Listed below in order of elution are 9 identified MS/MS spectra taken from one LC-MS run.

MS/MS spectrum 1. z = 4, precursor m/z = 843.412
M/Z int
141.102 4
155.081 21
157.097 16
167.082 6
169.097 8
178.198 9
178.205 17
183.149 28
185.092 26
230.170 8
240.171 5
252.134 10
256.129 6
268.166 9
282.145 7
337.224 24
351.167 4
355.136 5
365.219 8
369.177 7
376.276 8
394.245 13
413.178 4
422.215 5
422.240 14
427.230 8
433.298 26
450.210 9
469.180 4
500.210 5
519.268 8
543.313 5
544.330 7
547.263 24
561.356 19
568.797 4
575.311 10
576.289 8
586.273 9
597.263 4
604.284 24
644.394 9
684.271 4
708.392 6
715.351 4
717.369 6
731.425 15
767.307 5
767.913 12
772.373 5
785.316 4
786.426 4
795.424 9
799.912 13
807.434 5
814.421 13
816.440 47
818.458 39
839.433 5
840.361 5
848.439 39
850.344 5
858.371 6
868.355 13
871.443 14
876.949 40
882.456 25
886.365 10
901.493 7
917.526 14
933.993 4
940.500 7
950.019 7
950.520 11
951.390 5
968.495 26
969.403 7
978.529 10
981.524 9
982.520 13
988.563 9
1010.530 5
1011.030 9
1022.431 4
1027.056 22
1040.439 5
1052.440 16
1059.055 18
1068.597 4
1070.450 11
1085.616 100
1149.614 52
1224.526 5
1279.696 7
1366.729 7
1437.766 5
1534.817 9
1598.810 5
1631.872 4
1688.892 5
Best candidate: (+42.01)-AAPSPSGGGGSGGGGGTPGPIGPPASGHPAVSSM(+15.99)QGK(+229.16) [90%]
Modified residues: acetylation on the N-terminus, oxidation on M34 and a TMT 6/10/11-plex tag on K37
Elemental formula: C138[13C]4H225N42[15N]O50S
Calculated monoisotopic mass: 3369.6211 Da
Intensity explained: 63%
Annotated peaks:
ion	m/z
y1	376.276
y2	433.298
y3	561.356
y4	708.392
y5	795.424
y6	882.456
y7	981.524
y9	1149.614
y9^2+	575.311
y14	1598.810
y14^2+	799.912
y15^2+	848.439
y16^2+	876.949
y19^2+	1010.530
y20^2+	1059.055
b2	185.092
b3	282.145
b4	369.177
y3-NH3	544.330
y4-CH4SO	644.394
y5-CH4SO	731.425
y6-CH4SO	818.458
y7-CH4SO	917.526
y8-CH4SO	988.563
y9-CH4SO	1085.616
y9-CH4SO^2+	543.313
y11-CH4SO	1279.696
y12-CH4SO	1366.729
y13-CH4SO	1437.766
y14-CH4SO	1534.817
y14-CH4SO^2+	767.913
y15-CH4SO	1631.872
y15-CH4SO^2+	816.440
y15-H2O^2+	839.433
y16-CH4SO	1688.892
y19-CH4SO^2+	978.529
y20-CH4SO^2+	1027.056
b2-H2O	167.082
b4-H2O	351.167
a2	157.097
int PGP	252.134
int APS	256.129
int GPI	268.166
int PGPI	365.219
int PSGGGG	413.178
int PGPIG	422.240
int PASGH	450.210
int PPASGH	547.263
whole tag	230.170
y19^2+ iso1	1011.030

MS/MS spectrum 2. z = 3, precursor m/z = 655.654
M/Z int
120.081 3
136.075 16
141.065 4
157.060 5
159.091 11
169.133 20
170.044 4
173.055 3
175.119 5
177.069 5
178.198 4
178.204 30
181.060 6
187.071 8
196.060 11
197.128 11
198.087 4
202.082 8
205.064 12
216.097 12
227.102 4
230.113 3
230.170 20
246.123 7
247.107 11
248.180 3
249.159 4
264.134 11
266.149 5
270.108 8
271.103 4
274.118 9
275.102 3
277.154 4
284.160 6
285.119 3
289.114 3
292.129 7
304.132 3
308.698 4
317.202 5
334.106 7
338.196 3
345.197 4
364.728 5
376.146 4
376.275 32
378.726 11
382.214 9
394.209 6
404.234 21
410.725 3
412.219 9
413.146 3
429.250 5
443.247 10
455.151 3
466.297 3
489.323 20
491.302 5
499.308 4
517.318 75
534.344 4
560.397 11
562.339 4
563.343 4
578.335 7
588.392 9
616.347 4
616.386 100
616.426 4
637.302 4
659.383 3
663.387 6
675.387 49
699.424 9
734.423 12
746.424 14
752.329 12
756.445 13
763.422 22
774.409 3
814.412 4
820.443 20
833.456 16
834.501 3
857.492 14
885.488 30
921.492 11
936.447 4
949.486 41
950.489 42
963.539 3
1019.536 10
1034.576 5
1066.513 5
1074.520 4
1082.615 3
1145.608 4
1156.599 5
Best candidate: (+229.16)-SSIVM(+15.99)GEPVSQSSNSNP [99%]
Modified residues: a TMT 6/10/11-plex tag on the N-terminus and oxidation on M5
Elemental formula: C77[13C]4H134N21[15N]O32S
Calculated monoisotopic mass: 1963.9360 Da
Intensity explained: 46%
Annotated peaks:
ion	m/z
y2	230.113
b1	317.202
b2	404.234
b3	517.318
b4	616.386
b5	763.422
b6	820.443
b7	949.486
b9	1145.608
b3-H2O	499.308
b5-CH4SO	699.424
b6-CH4SO	756.445
b7-CH4SO	885.488
a3	489.323
a4	588.392
a7	921.492
int PVS-H2O	266.149
int SSN-H2O	271.103
int PVS	284.160
int SSN	289.114
int VM(+15.99)G	304.132
int M(+15.99)GE	334.106
int SSNS	376.146
int PVSQ	412.219
whole tag	230.170
b7 iso1	950.489

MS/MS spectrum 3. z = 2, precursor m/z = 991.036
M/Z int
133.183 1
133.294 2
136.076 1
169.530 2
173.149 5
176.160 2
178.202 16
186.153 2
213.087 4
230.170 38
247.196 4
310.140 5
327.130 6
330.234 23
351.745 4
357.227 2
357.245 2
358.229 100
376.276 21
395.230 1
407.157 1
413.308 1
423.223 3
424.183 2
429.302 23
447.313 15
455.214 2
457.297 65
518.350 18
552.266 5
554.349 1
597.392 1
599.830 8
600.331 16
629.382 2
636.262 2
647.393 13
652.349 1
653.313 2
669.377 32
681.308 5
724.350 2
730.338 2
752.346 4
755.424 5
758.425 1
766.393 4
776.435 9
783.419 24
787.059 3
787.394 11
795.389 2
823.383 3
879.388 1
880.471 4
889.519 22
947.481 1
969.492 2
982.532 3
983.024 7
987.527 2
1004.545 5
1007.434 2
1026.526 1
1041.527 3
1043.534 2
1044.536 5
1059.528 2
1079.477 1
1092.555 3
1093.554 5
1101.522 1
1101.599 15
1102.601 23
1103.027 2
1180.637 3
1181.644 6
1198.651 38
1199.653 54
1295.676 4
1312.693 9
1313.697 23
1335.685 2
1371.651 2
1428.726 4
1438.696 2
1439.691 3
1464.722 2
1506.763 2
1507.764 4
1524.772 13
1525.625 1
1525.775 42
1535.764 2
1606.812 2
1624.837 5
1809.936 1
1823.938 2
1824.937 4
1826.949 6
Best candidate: (+229.16)-QVPDNPPDLEEAAK(+229.16) [99%]
Modified residues: a TMT 6/10/11-plex tag on the N-terminus and a TMT 6/10/11-plex tag on K14
Elemental formula: C81[13C]8H143N19[15N]2O29
Calculated monoisotopic mass: 1980.0570 Da
Intensity explained: 70%
Annotated peaks:
ion	m/z
y1	376.276
y2	447.313
y3	518.350
y4	647.393
y5	776.435
y6	889.519
y7	1004.545
y8	1101.599
y9	1198.651
y9^2+	599.830
y10	1312.693
y12	1524.772
b1	358.229
b2	457.297
b3	554.349
b4	669.377
b5	783.419
b6	880.471
b8	1092.555
y4-H2O	629.382
y5-H2O	758.425
y7-NH3	987.527
y9-H2O	1180.637
y10-NH3	1295.676
y12-H2O	1506.763
y13-NH3	1606.812
b4-NH3	652.349
b5-NH3	766.393
a1	330.234
a2	429.302
a5	755.424
int PD	213.087
int PPD	310.140
int PDN	327.130
int PPDL	423.223
int PDNP	424.183
int PDLE	455.214
int PPDLE	552.266
int PDNPPD	636.262
int PPDLEE	681.308
whole tag	230.170
y9 iso1	1199.653

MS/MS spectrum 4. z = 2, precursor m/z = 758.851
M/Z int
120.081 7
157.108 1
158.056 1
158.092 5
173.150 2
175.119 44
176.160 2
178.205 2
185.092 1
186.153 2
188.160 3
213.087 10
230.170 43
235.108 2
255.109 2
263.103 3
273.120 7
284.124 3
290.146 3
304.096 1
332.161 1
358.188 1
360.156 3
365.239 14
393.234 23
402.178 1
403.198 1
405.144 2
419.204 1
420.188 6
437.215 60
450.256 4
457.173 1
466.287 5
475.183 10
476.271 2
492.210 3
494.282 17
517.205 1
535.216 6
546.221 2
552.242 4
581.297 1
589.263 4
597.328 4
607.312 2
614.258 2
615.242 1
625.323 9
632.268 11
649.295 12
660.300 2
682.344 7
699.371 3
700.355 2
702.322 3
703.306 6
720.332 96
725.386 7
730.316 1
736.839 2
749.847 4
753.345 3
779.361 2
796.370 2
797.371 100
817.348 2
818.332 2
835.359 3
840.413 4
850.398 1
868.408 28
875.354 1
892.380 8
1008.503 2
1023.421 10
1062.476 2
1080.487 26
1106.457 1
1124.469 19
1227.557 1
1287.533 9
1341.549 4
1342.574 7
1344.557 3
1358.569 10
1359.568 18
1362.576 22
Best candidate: (+229.16)-YTMGDAPDFDR [99%]
Modified residues: a TMT 6/10/11-plex tag on the N-terminus
Elemental formula: C63[13C]4H98N15[15N]O22S
Calculated monoisotopic mass: 1515.6867 Da
Intensity explained: 84%
Annotated peaks:
ion	m/z
y1	175.119
y2	290.146
y3	437.215
y4	552.242
y5	649.295
y6	720.332
y7	835.359
y8	892.380
y9	1023.421
y10	1124.469
b1	393.234
b2	494.282
b3	625.323
b4	682.344
b5	797.371
b6	868.408
b8	1080.487
b9	1227.557
b10	1342.574
y1-H2O	157.108
y1-NH3	158.092
y2-NH3	273.120
y3-H2O	419.204
y3-NH3	420.188
y4-NH3	535.216
y5-NH3	632.268
y6-H2O	702.322
y6-NH3	703.306
y7-H2O	817.348
y7-NH3	818.332
y8-NH3	875.354
y10-H2O	1106.457
b2-H2O	476.271
b3-H2O	607.312
b5-H2O	779.361
b6-H2O	850.398
b8-H2O	1062.476
a1	365.239
a2	466.287
a3	597.328
a6	840.413
prec-H2O^2+	749.847
int PD-CO	185.092
int PD	213.087
int DF-CO	235.108
int DF	263.103
int DAP	284.124
int MGD	304.096
int PDF	360.156
int TMGD	405.144
int PDFD	475.183
imm F	120.081
whole tag	230.170

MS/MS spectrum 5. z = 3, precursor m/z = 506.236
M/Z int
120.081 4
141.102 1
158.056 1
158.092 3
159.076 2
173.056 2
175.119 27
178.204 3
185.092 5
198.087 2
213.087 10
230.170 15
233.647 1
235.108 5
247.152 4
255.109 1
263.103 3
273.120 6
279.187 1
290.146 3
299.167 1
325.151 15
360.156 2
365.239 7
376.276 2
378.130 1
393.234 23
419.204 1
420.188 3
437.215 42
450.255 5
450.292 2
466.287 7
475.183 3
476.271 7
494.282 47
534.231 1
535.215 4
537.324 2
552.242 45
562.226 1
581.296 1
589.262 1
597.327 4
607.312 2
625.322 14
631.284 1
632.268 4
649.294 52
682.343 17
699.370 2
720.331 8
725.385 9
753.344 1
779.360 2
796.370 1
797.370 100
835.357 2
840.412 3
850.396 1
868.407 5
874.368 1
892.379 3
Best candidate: (+229.16)-YTMGDAPDFDR [99%]
Modified residues: a TMT 6/10/11-plex tag on the N-terminus
Elemental formula: C63[13C]4H98N15[15N]O22S
Calculated monoisotopic mass: 1515.6867 Da
Intensity explained: 92%
Annotated peaks:
ion	m/z
y1	175.119
y2	290.146
y3	437.215
y4	552.242
y5	649.294
y5^2+	325.151
y6	720.331
y7	835.357
y8	892.379
b1	393.234
b2	494.282
b3	625.322
b4	682.343
b5	797.370
b6	868.407
y1-NH3	158.092
y2-NH3	273.120
y3-H2O	419.204
y3-NH3	420.188
y4-H2O	534.231
y4-NH3	535.215
y5-H2O	631.284
y5-NH3	632.268
y8-H2O	874.368
b2-H2O	476.271
b3-H2O	607.312
b5-H2O	779.360
b6-H2O	850.396
a1	365.239
a2	466.287
a3	597.327
a6	840.412
int GD	173.056
int PD-CO	185.092
int PD	213.087
int DF-CO	235.108
int DF	263.103
int PDF	360.156
int DFD	378.130
int PDFD	475.183
imm F	120.081
whole tag	230.170

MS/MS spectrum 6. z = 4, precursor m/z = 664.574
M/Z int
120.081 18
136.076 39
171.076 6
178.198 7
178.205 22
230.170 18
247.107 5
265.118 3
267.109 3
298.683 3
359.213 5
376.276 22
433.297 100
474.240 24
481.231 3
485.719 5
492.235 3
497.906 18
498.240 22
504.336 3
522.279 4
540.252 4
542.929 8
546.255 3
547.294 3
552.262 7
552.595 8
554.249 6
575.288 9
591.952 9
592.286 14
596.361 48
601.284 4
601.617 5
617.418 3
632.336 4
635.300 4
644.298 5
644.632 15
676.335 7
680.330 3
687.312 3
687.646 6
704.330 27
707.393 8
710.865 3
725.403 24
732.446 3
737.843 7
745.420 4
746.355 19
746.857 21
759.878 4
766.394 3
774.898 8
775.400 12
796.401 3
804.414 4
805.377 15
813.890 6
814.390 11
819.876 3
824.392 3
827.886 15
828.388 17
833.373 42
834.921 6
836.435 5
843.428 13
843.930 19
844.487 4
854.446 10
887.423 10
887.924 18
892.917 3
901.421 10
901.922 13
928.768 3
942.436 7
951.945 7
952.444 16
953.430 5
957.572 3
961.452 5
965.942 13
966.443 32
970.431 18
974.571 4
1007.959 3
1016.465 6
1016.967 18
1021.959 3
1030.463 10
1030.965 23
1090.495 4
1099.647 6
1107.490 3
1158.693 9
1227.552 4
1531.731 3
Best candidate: (+229.16)-EDTEEHHLRDYFEEYGK(+229.16) [99%]
Modified residues: a TMT 6/10/11-plex tag on the N-terminus and a TMT 6/10/11-plex tag on K17
Elemental formula: C112[13C]8H173N27[15N]2O39
Calculated monoisotopic mass: 2654.2655 Da
Intensity explained: 70%
Annotated peaks:
ion	m/z
y1	376.276
y2	433.297
y3	596.361
y3^2+	298.683
y4	725.403
y5	854.446
y10^2+	774.898
y11^2+	843.428
b1	359.213
b2	474.240
b3	575.288
b4	704.330
b5	833.373
b6	970.431
b6^2+	485.719
b7	1107.490
b7^2+	554.249
b10^2+	746.355
b10^3+	497.906
b11^2+	827.886
b11^3+	552.262
b12^2+	901.421
b12^3+	601.284
b13^2+	965.942
b13^3+	644.298
b14^2+	1030.463
b14^3+	687.312
y4-H2O	707.393
y5-H2O	836.435
y11-NH3^2+	834.921
b9-NH3^2+	680.330
b10-NH3^2+	737.843
b14-NH3^2+	1021.959
a3	547.294
a4	676.335
a5	805.377
a6	942.436
int EH	267.109
int HLRD	522.279
imm F	120.081
imm Y	136.076
whole tag	230.170
b10^3+ iso1	498.240
b11^3+ iso1	552.595
b12^3+ iso1	601.617
b14^3+ iso1	687.646
b10^2+ iso1	746.857
y10^2+ iso1	775.400
b11^2+ iso1	828.388
y11^2+ iso1	843.930
b12^2+ iso1	901.922
b14^2+ iso1	1030.965

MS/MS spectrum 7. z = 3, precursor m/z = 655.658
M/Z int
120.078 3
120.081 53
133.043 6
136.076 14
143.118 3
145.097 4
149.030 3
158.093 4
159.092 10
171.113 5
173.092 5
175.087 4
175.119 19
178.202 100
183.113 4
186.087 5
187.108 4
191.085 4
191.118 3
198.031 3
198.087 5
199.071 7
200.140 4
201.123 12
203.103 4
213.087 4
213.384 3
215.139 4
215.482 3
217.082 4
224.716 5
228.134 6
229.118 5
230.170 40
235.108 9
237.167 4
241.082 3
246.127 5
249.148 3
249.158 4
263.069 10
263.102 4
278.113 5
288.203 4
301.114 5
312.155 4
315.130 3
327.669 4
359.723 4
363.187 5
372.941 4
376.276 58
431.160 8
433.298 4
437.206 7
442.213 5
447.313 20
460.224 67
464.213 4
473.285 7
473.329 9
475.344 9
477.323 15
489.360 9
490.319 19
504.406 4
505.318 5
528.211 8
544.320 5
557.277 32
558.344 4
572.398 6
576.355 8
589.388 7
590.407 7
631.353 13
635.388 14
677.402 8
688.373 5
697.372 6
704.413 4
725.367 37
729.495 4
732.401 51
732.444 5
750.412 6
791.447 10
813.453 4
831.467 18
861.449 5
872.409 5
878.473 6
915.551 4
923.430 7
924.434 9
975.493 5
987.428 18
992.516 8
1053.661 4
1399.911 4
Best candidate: (+229.16)-DDPPAM(+15.99)DFVTSAANLR [99%]
Modified residues: a TMT 6/10/11-plex tag on the N-terminus and oxidation on M6
Elemental formula: C81[13C]4H134N21[15N]O29S
Calculated monoisotopic mass: 1963.9512 Da
Intensity explained: 40%
Annotated peaks:
ion	m/z
y1	175.119
y2	288.203
y4	473.285
y5	544.320
y6	631.353
y7	732.401
y8	831.467
b2	460.224
b3	557.277
b5	725.367
b6	872.409
b7	987.428
y1-NH3	158.093
y8-H2O	813.453
b2-H2O	442.213
b7-CH4SO	923.430
a5	697.372
int PAM(+15.99)D	431.160
int PPAM(+15.99)D	528.211
imm F	120.081
whole tag	230.170

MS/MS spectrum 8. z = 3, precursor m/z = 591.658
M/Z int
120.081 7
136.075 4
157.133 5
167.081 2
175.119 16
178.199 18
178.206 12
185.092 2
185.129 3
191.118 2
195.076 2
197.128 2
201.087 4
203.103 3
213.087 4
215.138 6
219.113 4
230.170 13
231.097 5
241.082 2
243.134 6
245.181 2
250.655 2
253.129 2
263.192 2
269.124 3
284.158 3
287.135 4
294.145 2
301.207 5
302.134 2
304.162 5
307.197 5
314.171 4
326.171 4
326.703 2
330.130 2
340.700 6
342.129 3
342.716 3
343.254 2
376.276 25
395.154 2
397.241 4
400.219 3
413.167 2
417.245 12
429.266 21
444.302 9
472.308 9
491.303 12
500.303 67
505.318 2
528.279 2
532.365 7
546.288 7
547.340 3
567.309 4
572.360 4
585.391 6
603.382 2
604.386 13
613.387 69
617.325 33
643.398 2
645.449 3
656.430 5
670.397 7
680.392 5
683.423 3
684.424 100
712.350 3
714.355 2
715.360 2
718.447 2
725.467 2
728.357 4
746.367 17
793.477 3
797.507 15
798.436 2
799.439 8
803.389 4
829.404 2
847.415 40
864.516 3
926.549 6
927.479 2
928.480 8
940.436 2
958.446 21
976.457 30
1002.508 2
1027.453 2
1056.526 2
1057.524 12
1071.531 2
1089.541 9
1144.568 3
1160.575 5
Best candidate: (+229.16)-AQALAIETEAELER [99%]
Modified residues: a TMT 6/10/11-plex tag on the N-terminus
Elemental formula: C73[13C]4H130N19[15N]O27
Calculated monoisotopic mass: 1771.9519 Da
Intensity explained: 68%
Annotated peaks:
ion	m/z
y1	175.119
y2	304.162
y3	417.245
y4	546.288
y5	617.325
y6	746.367
y7	847.415
y8	976.457
y9	1089.541
y10	1160.575
b1	301.207
b2	429.266
b3	500.303
b4	613.387
b5	684.424
b6	797.507
b7	926.549
y2-NH3	287.135
y3-NH3	400.219
y4-H2O	528.279
y6-H2O	728.357
y7-H2O	829.404
y8-H2O	958.446
y9-H2O	1071.531
a3	472.308
a4	585.391
a5	656.430
int AL-CO	157.133
int AL	185.129
int EA	201.087
int ET-CO	203.103
int ET-H2O	213.087
int IE-CO	215.138
int ET	231.097
int IE	243.134
int TEA	302.134
int AIE	314.171
int EAE	330.130
whole tag	230.170

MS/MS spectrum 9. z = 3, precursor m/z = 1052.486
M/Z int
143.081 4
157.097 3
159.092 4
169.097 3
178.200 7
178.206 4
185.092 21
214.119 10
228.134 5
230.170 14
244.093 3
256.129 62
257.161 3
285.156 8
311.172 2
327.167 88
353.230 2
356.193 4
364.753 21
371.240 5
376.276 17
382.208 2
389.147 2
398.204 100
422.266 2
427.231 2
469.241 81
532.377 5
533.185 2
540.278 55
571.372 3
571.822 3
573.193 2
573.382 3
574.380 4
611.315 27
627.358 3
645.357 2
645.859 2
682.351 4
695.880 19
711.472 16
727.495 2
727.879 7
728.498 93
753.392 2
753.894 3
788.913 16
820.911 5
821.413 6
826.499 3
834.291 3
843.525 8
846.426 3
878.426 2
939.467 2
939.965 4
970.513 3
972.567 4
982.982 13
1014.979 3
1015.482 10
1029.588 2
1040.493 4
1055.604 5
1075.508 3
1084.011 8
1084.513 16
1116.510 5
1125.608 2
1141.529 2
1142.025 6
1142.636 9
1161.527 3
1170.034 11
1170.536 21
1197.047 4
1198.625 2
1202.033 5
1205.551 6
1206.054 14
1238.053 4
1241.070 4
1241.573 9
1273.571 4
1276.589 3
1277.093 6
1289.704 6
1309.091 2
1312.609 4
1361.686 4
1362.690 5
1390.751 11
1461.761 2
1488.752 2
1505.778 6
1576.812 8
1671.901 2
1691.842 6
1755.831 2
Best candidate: (+42.01)-AAAAAAAAAAGDSDSWDADTFSM(+15.99)EDPVRK(+229.16) [99%]
Modified residues: acetylation on the N-terminus, oxidation on M23 and a TMT 6/10/11-plex tag on K29
Elemental formula: C130[13C]4H204N35[15N]O50S
Calculated monoisotopic mass: 3154.4352 Da
Intensity explained: 80%
Annotated peaks:
ion	m/z
y1	376.276
y2	532.377
y4	728.498
y4^2+	364.753
y5	843.525
y5^2+	422.266
y6	972.567
y10^2+	727.879
y12^2+	820.911
y13	1755.831
y13^2+	878.426
y15^2+	1014.979
y19^2+	1202.033
b2	185.092
b3	256.129
b4	327.167
b5	398.204
b6	469.241
b7	540.278
b8	611.315
b9	682.351
b10	753.392
y4-NH3	711.472
y5-NH3	826.499
y7-CH4SO	1055.604
y8-CH4SO	1142.636
y9-CH4SO	1289.704
y10-CH4SO	1390.751
y10-CH4SO^2+	695.880
y11-CH4SO	1505.778
y12-CH4SO	1576.812
y12-CH4SO^2+	788.913
y13-CH4SO	1691.842
y13-CH4SO^2+	846.426
y15-CH4SO^2+	982.982
y19-CH4SO^2+	1170.034
a2	157.097
a3	228.134
int AA	143.081
int AAA	214.119
int AGD	244.093
int AAAA	285.156
int PVR	353.230
int DSW	389.147
imm W	159.092
whole tag	230.170
y12^2+ iso1	821.413
y19-CH4SO^2+ iso1	1170.536

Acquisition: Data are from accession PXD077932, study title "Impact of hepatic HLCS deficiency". Organism of origin: Mus musculus. Sample conditions: run type: fraction series; material: liver; genotype: Hlcs floxed; time: 24 h fasted; tmt mix: eGFP-injected control and iCre-injected Hlcs liver knockout; fraction: 21. Proteins were digested with trypsin. Acquisition details: instrument Orbitrap Fusion Lumos, fragmentation HCD.